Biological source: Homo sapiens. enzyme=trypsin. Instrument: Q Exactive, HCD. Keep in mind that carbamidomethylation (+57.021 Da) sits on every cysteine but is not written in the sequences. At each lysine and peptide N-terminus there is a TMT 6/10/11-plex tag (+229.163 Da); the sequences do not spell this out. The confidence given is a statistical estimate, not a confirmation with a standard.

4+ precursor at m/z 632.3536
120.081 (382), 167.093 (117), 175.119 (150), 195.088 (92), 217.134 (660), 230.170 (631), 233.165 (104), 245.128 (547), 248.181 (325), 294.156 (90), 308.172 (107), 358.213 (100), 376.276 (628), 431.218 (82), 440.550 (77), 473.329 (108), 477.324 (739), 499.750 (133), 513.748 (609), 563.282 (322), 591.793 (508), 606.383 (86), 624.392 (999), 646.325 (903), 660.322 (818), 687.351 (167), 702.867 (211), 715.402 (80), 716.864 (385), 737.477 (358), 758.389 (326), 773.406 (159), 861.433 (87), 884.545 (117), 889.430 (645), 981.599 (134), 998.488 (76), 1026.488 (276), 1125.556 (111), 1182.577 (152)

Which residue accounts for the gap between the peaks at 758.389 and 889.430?
The spacing comes out at 131.041. That corresponds to methionine (M), residue mass 131.040.

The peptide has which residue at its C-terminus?
K, lysine.

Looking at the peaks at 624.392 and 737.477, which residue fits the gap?
Taking the difference yields 113.085, in agreement with leucine or isoleucine (L/I), residue mass 113.084.

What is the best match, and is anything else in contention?
GPSSEAMHVGHLIPFIFTK, probability 0.99

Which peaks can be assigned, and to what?
120.08: imm(F); 167.09: int(GH-CO); 195.09: int(GH); 217.13: int(PF-CO); 230.17: cleaved tag; 245.13: int(PF); 294.16: int(HVG); 308.17: int(GHL); 358.21: int(IPF); 376.28: y1; 431.22: int(HVGH); 440.55: b11+++; 477.32: y2; 513.75: b8++; 563.28: b9++; 591.79: b10++; 606.38: y3-H2O; 624.39: y3; 660.32: b11++; 687.35: b5; 716.86: b12++; 737.48: y4; 758.39: b6; 773.41: b13++; 861.43: a7; 884.55: y5; 889.43: b7; 981.60: y6; 998.49: a8; 1026.49: b8; 1125.56: b9; 1182.58: b10

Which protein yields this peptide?
Tryptophan--tRNA ligase, cytoplasmic (WARS1, P23381), residues 163 to 181.

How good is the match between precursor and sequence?
Theory gives m/z 632.3540; the error is then -0.7 ppm.